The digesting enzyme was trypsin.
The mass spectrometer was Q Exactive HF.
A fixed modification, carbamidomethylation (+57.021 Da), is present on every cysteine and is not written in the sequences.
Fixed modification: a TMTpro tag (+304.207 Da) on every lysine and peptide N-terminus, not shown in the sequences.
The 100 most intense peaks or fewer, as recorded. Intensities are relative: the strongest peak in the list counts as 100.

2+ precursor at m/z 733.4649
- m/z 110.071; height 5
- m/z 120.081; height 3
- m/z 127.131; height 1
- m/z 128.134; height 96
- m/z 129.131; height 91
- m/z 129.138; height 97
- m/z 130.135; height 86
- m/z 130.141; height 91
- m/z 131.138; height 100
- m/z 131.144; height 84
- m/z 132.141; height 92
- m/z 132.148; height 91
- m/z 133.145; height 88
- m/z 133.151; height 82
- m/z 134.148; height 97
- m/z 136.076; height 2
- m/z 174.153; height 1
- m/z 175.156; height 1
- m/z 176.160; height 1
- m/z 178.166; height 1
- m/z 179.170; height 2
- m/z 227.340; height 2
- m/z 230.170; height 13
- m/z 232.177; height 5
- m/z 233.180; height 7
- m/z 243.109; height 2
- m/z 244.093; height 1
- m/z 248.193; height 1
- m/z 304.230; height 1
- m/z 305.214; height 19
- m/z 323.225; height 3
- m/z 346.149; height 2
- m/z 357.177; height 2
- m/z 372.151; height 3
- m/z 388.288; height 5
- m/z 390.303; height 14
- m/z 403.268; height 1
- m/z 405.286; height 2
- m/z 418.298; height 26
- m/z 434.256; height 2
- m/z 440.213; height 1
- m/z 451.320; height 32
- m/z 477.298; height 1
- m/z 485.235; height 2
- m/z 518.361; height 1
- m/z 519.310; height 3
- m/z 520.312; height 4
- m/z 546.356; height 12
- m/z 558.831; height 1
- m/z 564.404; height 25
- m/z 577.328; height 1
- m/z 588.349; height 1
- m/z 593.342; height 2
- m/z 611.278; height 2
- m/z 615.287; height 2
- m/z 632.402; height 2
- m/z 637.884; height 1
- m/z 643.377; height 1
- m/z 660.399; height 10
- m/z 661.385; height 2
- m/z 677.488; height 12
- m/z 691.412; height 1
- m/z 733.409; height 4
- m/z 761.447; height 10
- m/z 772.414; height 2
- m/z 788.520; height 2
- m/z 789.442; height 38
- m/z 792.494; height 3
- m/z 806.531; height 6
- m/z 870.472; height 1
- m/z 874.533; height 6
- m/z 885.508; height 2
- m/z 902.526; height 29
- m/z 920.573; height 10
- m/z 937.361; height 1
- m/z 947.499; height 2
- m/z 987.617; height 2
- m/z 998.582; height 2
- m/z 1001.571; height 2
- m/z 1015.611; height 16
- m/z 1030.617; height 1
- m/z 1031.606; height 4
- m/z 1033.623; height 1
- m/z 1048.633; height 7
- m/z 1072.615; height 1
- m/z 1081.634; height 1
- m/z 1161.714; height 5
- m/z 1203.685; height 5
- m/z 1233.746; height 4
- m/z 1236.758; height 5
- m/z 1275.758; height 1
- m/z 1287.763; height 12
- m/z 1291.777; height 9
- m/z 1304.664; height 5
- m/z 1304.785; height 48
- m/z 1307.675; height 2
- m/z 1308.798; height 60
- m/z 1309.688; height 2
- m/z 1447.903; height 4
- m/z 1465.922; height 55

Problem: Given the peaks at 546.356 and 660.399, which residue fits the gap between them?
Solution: The two peaks differ by 114.043; this matches asparagine (N), residue mass 114.043.

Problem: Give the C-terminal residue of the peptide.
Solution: K, lysine.

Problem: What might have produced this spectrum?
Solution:
  LQNEILK | 0.99

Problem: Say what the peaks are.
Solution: y1 +K 451.32 | y2 +L 564.40 | y3 +I 677.49 | y4 +E 806.53 | y5 +N 920.57 | y6 +Q 1048.63 | b1 +L 418.30 | b2 +Q 546.36 | b3 +N 660.40 | b4 +E 789.44 | b5 +I 902.53 | b6 +L 1015.61 | y4-H2O 788.52 | y6-H2O 1030.62 | y6-NH3 1031.61 | b3-NH3 643.38 | b4-NH3 772.41 | b5-NH3 885.51 | b6-NH3 998.58 | a1 390.30 | a2 518.36 | a3 632.40 | a4 761.45 | a5 874.53 | a6 987.62 | precursor 1465.92 | int(QN) 243.11 | int(NE) 244.09 | int(NEI) 357.18 | int(QNE) 372.15 | int(QNEI) 485.24 | tag ion 305.21 | reporter 127.13 | reporter 128.13 | reporter 129.13 | reporter 129.14 | reporter 130.14 | reporter 130.14 | reporter 131.14 | reporter 131.14 | reporter 132.14 | reporter 132.15 | reporter 133.15 | reporter 133.15 | reporter 134.15

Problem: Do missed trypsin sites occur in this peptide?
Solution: No missed cleavages.

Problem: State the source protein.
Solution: Cytoskeleton-associated protein 4 (Ckap4, D3ZH41), residues 186 to 192.